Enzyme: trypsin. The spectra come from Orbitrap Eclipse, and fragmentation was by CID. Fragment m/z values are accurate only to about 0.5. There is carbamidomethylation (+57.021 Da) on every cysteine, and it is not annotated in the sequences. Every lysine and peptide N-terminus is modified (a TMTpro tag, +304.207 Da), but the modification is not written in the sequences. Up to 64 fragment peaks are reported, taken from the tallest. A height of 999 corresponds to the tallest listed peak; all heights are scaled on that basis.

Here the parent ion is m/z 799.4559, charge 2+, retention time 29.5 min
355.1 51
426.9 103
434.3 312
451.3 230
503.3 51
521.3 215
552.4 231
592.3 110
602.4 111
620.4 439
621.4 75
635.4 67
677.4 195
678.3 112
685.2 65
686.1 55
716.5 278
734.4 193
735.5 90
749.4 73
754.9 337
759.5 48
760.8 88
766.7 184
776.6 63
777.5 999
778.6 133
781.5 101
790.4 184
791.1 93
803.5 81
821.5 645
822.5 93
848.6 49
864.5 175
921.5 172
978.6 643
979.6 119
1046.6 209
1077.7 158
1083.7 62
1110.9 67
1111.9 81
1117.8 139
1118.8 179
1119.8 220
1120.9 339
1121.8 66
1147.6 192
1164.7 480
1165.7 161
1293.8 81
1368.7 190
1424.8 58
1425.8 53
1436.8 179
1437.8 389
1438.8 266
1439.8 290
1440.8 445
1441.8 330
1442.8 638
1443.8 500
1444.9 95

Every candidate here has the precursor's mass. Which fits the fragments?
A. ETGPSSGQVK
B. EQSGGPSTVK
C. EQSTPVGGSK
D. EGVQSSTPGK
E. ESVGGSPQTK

E, i.e. ESVGGSPQTK. Looking at matched b and y ions, we get 9 for A, 4 for B, 5 for C, 4 for D and 16 for E.

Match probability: 99%
Annotated peaks:
b1	434.3
y1	451.3
b2-18	503.3
b2	521.3
y2	552.4
a3	592.3
b3-18	602.4
b3	620.4
b3 iso1	621.4
b4	677.4
b4 iso1	678.3
b5-18	716.5
b5	734.4
b5 iso1	735.5
y4-18	759.5
y4	777.5
y4 iso1	778.6
precursor-18^2	790.4
b6-18	803.5
b6	821.5
b6 iso1	822.5
y5	864.5
y6	921.5
y7	978.6
y7 iso1	979.6
b8	1046.6
y8	1077.7
b9	1147.6
y9	1164.7
y9 iso1	1165.7